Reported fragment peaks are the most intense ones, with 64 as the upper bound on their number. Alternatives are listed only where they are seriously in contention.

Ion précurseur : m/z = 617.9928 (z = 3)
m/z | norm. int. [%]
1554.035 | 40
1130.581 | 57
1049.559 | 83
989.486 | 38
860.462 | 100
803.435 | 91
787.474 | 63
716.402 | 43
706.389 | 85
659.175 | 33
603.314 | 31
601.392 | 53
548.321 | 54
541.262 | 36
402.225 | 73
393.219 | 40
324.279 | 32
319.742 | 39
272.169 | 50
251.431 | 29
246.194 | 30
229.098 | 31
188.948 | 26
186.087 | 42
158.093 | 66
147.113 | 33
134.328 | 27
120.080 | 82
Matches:
  VAGDLFLFEGPGTYIPR: 99%
Mods: none
Chemical formula: C88H130N20O24
Matched intensity: 54%
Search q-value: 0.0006
Protein's organism: Lepeophtheirus salmonis
Observed mass: 1850.957 Da
Residues the ladder does not order: V1-F6, G12-T13, Y14-I15, P16-R17
Fragment ions:
m/z 120.080: imm F
m/z 158.093: y1-NH3+
m/z 272.169: y2+
m/z 393.219: y7-H2O++
m/z 402.225: y7++
m/z 548.321: y4+
m/z 603.314: b6+
m/z 706.389: y6+
m/z 716.402: b7+
m/z 803.435: y7+
m/z 860.462: y8+
m/z 989.486: y9+

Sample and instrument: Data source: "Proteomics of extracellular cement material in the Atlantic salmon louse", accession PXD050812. The sample material stems from Lepeophtheirus salmonis. Recorded for this sample: material: cement (egg string material); time: adult female; extract: SDS-PAGE gel band at 100 kDa. Protein digestion was performed with trypsin. Acquisition details: instrument Orbitrap Eclipse, fragmentation HCD.